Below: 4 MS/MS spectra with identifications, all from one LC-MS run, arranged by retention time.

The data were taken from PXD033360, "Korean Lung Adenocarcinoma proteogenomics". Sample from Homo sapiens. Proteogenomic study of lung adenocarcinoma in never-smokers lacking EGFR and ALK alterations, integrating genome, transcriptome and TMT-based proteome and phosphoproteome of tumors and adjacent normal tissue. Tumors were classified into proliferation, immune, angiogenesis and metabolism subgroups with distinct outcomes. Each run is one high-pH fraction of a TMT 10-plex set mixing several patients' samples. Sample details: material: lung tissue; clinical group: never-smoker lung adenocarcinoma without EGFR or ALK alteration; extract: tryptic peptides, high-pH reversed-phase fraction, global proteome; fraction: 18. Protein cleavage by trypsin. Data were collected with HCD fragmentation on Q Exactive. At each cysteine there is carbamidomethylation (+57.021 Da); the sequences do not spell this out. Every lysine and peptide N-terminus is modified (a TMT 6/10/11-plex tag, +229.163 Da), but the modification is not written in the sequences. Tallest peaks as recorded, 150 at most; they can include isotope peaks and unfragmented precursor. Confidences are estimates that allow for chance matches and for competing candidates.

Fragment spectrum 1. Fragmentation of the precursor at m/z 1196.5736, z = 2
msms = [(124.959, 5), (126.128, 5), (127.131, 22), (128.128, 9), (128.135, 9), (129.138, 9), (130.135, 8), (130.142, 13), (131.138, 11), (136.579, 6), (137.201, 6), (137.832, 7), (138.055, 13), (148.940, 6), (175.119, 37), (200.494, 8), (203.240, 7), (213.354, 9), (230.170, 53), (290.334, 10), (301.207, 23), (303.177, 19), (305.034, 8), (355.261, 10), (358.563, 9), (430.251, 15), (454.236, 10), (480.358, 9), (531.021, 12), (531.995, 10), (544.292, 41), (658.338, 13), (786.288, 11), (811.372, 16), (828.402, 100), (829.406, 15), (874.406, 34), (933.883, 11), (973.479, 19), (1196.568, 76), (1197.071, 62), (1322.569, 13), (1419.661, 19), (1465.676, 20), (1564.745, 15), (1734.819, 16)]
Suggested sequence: AENNSEVGASGYGVPGPTWDR (probable, 90%)
Modifications: only the fixed ones
Precursor neutral mass: 2391.133 Da
Matched peaks:
* 175.119 = y1
* 828.402 = y7
* 1419.661 = y14
* 1734.819 = y17
* 301.207 = b1
* 430.251 = b2
* 544.292 = b3
* 658.338 = b4
* 874.406 = b6
* 973.479 = b7
* 1465.676 = b13
* 1564.745 = b14
* 811.372 = y7-NH3
* 1196.568 = precursor++
* 230.170 = tag ion
* 126.128 = reporter ion
* 127.131 = reporter ion
* 128.128 = reporter ion
* 128.135 = reporter ion
* 129.138 = reporter ion
* 130.135 = reporter ion
* 130.142 = reporter ion
* 131.138 = reporter ion
* 829.406 = y7 isotope
* 1197.071 = precursor++ isotope

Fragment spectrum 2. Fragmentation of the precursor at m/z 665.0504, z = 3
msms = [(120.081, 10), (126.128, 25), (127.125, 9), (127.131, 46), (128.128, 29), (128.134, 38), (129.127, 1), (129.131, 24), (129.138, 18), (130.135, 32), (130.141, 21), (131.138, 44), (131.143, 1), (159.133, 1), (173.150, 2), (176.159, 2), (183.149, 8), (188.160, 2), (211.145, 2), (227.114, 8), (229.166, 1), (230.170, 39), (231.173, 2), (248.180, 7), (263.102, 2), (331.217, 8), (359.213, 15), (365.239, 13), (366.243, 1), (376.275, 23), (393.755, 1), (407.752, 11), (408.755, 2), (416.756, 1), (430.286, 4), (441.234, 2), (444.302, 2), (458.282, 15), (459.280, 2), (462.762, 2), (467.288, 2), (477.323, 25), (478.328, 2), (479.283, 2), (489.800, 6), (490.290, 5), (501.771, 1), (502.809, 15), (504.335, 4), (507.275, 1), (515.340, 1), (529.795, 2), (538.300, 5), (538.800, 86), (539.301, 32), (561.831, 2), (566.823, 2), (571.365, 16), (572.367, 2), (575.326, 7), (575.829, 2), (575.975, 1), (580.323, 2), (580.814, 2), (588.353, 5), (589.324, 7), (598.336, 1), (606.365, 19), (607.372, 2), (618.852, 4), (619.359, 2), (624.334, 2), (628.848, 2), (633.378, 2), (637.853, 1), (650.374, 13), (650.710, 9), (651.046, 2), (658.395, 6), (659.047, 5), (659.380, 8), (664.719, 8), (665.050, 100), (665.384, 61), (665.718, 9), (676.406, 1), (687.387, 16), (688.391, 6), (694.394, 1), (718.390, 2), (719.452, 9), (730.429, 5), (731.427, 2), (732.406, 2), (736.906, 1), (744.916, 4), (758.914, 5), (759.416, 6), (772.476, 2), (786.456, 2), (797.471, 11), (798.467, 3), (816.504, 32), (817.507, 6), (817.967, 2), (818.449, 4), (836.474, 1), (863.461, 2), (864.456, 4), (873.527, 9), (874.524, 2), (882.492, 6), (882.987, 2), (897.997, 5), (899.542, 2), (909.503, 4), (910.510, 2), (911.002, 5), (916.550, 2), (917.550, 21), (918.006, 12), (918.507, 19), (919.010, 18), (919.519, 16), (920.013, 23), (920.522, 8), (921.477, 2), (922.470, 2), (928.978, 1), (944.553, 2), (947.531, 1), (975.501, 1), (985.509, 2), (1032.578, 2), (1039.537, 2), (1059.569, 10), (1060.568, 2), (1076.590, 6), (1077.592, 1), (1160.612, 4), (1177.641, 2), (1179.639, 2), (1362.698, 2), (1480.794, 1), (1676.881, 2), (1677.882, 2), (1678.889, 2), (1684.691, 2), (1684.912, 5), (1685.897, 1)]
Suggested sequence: EVISRFDTPLETK (secure, 99%)
Modifications: only the fixed ones
Precursor neutral mass: 1992.129 Da
Matched peaks:
* 376.275 = y1
* 477.323 = y2
* 606.365 = y3
* 719.452 = y4
* 816.504 = y5
* 917.550 = y6
* 1032.578 = y7
* 1179.639 = y8
* 817.967 = y12++
* 359.213 = b1
* 458.282 = b2
* 571.365 = b3
* 658.395 = b4
* 407.752 = b5++
* 1076.590 = b7
* 538.800 = b7++
* 1177.641 = b8
* 589.324 = b8++
* 637.853 = b9++
* 694.394 = b10++
* 758.914 = b11++
* 588.353 = y3-H2O
* 899.542 = y6-H2O
* 797.471 = b5-NH3
* 1059.569 = b7-NH3
* 529.795 = b7-H2O++
* 1160.612 = b8-NH3
* 580.323 = b8-H2O++
* 580.814 = b8-NH3++
* 628.848 = b9-H2O++
* 331.217 = a1
* 430.286 = a2
* 659.047 = precursor-H2O+++
* 659.380 = precursor-NH3+++
* 665.050 = precursor+++
* 183.149 = int(PL-CO)
* 211.145 = int(PL)
* 263.102 = int(FD)
* 441.234 = int(TPLE)
* 120.081 = imm(F)
* 230.170 = tag ion
* 126.128 = reporter ion
* 127.125 = reporter ion
* 127.131 = reporter ion
* 128.128 = reporter ion
* 128.134 = reporter ion
* 129.127 = reporter ion
* 129.131 = reporter ion
* 129.138 = reporter ion
* 130.135 = reporter ion
* 130.141 = reporter ion
* 131.138 = reporter ion
* 131.143 = reporter ion
* 231.173 = tag ion isotope
* 478.328 = y2 isotope
* 539.301 = b7++ isotope
* 572.367 = b3 isotope
* 607.372 = y3 isotope
* 665.384 = precursor+++ isotope
* 665.718 = precursor+++ 2nd isotope
* 759.416 = b11++ isotope
* 817.507 = y5 isotope
* 1060.568 = b7-NH3 isotope
* 1077.592 = b7 isotope

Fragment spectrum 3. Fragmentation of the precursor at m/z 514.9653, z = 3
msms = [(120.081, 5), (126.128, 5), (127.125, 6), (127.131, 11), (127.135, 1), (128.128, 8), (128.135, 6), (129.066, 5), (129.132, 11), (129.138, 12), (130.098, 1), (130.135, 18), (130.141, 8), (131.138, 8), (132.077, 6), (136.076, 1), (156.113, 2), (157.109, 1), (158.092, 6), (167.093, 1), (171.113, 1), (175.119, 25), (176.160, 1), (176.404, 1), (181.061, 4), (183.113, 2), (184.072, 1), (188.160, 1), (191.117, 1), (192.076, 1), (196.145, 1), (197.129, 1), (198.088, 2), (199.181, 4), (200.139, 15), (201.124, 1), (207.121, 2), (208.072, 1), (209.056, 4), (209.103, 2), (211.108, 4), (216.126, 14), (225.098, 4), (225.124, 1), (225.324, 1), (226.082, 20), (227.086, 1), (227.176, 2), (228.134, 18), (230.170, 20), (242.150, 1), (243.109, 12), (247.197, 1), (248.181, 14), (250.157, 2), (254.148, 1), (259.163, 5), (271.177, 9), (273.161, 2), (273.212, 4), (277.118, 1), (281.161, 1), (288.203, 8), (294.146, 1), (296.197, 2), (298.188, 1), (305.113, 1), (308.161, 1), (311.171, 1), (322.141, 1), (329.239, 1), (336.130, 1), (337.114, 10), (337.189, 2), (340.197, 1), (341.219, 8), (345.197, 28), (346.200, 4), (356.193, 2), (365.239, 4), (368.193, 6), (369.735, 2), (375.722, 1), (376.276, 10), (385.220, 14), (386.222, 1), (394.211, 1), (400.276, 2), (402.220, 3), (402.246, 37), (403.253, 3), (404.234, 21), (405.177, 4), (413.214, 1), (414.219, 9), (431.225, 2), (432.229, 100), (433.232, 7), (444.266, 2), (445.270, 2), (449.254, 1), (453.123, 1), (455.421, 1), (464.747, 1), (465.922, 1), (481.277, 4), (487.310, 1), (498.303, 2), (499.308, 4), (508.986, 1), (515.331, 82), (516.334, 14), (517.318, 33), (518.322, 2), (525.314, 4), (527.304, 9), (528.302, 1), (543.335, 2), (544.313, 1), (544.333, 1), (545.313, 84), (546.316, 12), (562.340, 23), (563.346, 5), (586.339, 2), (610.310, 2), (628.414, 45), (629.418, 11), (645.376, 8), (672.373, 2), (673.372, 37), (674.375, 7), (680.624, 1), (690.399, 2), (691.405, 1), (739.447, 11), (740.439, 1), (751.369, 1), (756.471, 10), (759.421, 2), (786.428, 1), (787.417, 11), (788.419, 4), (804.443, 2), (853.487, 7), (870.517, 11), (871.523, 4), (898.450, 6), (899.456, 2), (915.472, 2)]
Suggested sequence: DSLQNQLINIR (secure, 99%)
Modifications: only the fixed ones
Precursor neutral mass: 1541.874 Da
Matched peaks:
* 175.119 = y1
* 288.203 = y2
* 402.246 = y3
* 628.414 = y5
* 756.471 = y6
* 870.517 = y7
* 345.197 = b1
* 432.229 = b2
* 545.313 = b3
* 673.372 = b4
* 787.417 = b5
* 915.472 = b6
* 157.109 = y1-H2O
* 158.092 = y1-NH3
* 271.177 = y2-NH3
* 385.220 = y3-NH3
* 498.303 = y4-NH3
* 739.447 = y6-NH3
* 853.487 = y7-NH3
* 414.219 = b2-H2O
* 527.304 = b3-H2O
* 898.450 = b6-NH3
* 404.234 = a2
* 517.318 = a3
* 645.376 = a4
* 759.421 = a5
* 183.113 = int(SL-H2O)
* 199.181 = int(LI-CO)
* 200.139 = int(IN-CO)
* 201.124 = int(SL)
* 227.176 = int(LI)
* 228.134 = int(IN)
* 242.150 = int(LQ)
* 243.109 = int(QN)
* 341.219 = int(LIN)
* 356.193 = int(LQN)
* 230.170 = tag ion
* 126.128 = reporter ion
* 127.125 = reporter ion
* 127.131 = reporter ion
* 127.135 = reporter ion
* 128.128 = reporter ion
* 128.135 = reporter ion
* 129.132 = reporter ion
* 129.138 = reporter ion
* 130.135 = reporter ion
* 130.141 = reporter ion
* 131.138 = reporter ion
* 346.200 = b1 isotope
* 386.222 = y3-NH3 isotope
* 403.253 = y3 isotope
* 433.232 = b2 isotope
* 518.322 = a3 isotope
* 546.316 = b3 isotope
* 629.418 = y5 isotope
* 674.375 = b4 isotope
* 788.419 = b5 isotope
* 871.523 = y7 isotope
* 899.456 = b6-NH3 isotope

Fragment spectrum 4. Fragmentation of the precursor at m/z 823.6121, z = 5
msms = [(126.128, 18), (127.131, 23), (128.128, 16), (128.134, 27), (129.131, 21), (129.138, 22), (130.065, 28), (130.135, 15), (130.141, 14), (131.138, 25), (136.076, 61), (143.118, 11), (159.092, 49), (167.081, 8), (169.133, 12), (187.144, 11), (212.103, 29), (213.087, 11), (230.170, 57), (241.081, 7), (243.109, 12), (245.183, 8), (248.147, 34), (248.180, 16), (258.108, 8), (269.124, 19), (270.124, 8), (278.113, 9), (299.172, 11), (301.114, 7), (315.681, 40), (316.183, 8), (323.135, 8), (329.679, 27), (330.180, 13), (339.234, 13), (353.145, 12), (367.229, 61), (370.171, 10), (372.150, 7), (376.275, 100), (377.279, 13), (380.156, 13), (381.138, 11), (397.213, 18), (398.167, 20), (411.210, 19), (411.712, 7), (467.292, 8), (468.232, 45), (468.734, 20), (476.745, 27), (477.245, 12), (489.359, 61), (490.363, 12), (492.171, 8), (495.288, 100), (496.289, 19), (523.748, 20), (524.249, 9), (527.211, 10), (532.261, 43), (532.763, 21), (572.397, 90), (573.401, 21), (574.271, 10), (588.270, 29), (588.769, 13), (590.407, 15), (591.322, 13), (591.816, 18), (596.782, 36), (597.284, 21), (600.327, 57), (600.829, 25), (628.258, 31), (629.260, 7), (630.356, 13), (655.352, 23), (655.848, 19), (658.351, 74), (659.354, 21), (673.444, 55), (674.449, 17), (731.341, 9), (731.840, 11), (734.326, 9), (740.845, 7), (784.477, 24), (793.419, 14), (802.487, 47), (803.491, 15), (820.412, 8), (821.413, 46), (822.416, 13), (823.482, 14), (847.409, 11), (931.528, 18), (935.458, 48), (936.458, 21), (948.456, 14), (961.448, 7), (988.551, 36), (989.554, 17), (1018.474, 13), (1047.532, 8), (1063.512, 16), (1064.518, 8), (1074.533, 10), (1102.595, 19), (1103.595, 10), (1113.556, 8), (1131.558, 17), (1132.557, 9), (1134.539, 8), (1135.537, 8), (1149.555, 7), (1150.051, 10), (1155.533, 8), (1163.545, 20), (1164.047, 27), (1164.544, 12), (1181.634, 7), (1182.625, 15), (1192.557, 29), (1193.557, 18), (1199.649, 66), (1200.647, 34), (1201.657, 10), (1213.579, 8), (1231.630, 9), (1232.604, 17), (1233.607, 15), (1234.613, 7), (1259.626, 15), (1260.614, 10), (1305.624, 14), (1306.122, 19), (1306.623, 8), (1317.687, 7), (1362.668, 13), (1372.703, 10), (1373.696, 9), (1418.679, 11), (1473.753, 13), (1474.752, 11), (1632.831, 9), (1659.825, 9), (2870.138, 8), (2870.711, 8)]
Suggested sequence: HQYYNQEWTLWDRFEVQGLQPNGEEM[Oxidation]TLK (probable, 90%)
Modifications: oxidation on M26
Precursor neutral mass: 4113.024 Da
Matched peaks:
* 376.275 = y1
* 489.359 = y2
* 245.183 = y2++
* 590.407 = y3
* 367.229 = b1
* 495.288 = b2
* 248.147 = b2++
* 658.351 = b3
* 329.679 = b3++
* 821.413 = b4
* 411.210 = b4++
* 935.458 = b5
* 468.232 = b5++
* 1063.512 = b6
* 532.261 = b6++
* 1192.557 = b7
* 596.782 = b7++
* 1163.545 = b15++
* 1305.624 = b18++
* 572.397 = y3-H2O
* 673.444 = y4-CH4SO
* 802.487 = y5-CH4SO
* 931.528 = y6-CH4SO
* 988.551 = y7-CH4SO
* 1102.595 = y8-CH4SO
* 1149.555 = y8-NH3
* 1199.649 = y9-CH4SO
* 523.748 = b6-NH3++
* 588.270 = b7-NH3++
* 731.341 = b9-H2O++
* 339.234 = a1
* 467.292 = a2
* 630.356 = a3
* 793.419 = a4
* 212.103 = int(PN)
* 243.109 = int(NQ)
* 258.108 = int(QE)
* 269.124 = int(PNG)
* 278.113 = int(YN)
* 299.172 = int(QGL)
* 301.114 = int(NGE)
* 372.150 = int(NQE)
* 398.167 = int(PNGE)
* 527.211 = int(PNGEE)
* 136.076 = imm(Y)
* 159.092 = imm(W)
* 230.170 = tag ion
* 126.128 = reporter ion
* 127.131 = reporter ion
* 128.128 = reporter ion
* 128.134 = reporter ion
* 129.131 = reporter ion
* 129.138 = reporter ion
* 130.135 = reporter ion
* 130.141 = reporter ion
* 131.138 = reporter ion
* 270.124 = int(PNG) isotope
* 330.180 = b3++ isotope
* 377.279 = y1 isotope
* 411.712 = b4++ isotope
* 468.734 = b5++ isotope
* 490.363 = y2 isotope
* 496.289 = b2 isotope
* 524.249 = b6-NH3++ isotope
* 532.763 = b6++ isotope
* 573.401 = y3-H2O isotope
* 588.769 = b7-NH3++ isotope
* 597.284 = b7++ isotope
* 659.354 = b3 isotope
* 674.449 = y4-CH4SO isotope
* 731.840 = b9-H2O++ isotope
* 803.491 = y5-CH4SO isotope
* 822.416 = b4 isotope
* 936.458 = b5 isotope
* 989.554 = y7-CH4SO isotope
* 1064.518 = b6 isotope
* 1103.595 = y8-CH4SO isotope
* 1164.047 = b15++ isotope
* 1164.544 = b15++ 2nd isotope
* 1193.557 = b7 isotope
* 1200.647 = y9-CH4SO isotope
* 1201.657 = y9-CH4SO 2nd isotope
* 1306.122 = b18++ isotope
* 1306.623 = b18++ 2nd isotope